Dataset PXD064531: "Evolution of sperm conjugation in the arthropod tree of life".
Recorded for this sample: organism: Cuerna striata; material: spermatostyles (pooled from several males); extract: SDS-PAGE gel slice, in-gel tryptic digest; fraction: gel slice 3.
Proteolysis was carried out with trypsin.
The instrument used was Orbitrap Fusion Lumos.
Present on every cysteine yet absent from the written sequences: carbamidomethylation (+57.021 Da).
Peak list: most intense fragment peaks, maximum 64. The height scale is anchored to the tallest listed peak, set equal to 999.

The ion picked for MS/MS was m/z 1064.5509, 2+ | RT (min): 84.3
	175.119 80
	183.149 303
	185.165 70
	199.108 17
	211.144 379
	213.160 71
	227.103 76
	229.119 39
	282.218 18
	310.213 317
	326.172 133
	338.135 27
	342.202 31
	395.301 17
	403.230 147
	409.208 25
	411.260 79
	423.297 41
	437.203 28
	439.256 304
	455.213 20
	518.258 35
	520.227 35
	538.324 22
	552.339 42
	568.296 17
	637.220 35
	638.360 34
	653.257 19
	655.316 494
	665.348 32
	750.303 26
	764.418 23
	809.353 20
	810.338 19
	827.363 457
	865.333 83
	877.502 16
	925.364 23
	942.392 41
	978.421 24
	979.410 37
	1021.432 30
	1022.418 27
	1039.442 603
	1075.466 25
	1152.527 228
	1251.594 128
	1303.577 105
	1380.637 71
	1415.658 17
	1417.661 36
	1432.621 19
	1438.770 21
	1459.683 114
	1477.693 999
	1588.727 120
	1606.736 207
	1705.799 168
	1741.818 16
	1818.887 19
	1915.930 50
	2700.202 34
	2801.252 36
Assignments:
m/z 1477.693: y13
m/z 1039.442: y9
m/z 655.316: y5
m/z 827.363: y7
m/z 211.144: int. PI
m/z 310.213: b3
m/z 439.256: int. PIVE
m/z 183.149: int. PI-CO
m/z 1152.527: y10
m/z 1606.736: y14
m/z 1705.799: y15
m/z 403.230: y3
m/z 326.172: int. VEP
m/z 1251.594: y11
m/z 1588.727: y14-H2O
m/z 1459.683: y13-H2O
m/z 175.119: y1
m/z 227.103: int. EP
m/z 1380.637: y12
m/z 213.160: b2
m/z 185.165: a2
m/z 1915.930: y17
m/z 423.297: b4
m/z 942.392: y8
m/z 229.119: int. VE
m/z 520.227: y9++
m/z 637.220: int. PDGDHD
m/z 518.258: y4
m/z 665.348: int. PIVEPE
m/z 342.202: int. IVE
m/z 1021.432: y9-H2O
m/z 1022.418: y9-NH3
m/z 925.364: y8-NH3
m/z 809.353: y7-H2O
m/z 455.213: int. VEPE
m/z 810.338: y7-NH3
m/z 1818.887: y16
m/z 282.218: a3
m/z 395.301: a4
m/z 199.108: int. EP-CO
m/z 877.502: b8
Putative peptide: IVPIVEPEVLPDGDHDLDR
Reliability: 99%
Mods: none
Chemical formula: C94H150N24O32
Theoretical neutral mass: 2127.0848 Da
Precursor error: +1.1 ppm
Share of listed intensity explained: 88%
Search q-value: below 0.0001
Protein: Fructose-bisphosphate aldolase (g.16778, A0A1B6GBI6)
Location: 47-65
Neutral mass: 2127.087 Da
Residues whose order the peaks leave open: I1-V2, G13-D14, L17-D18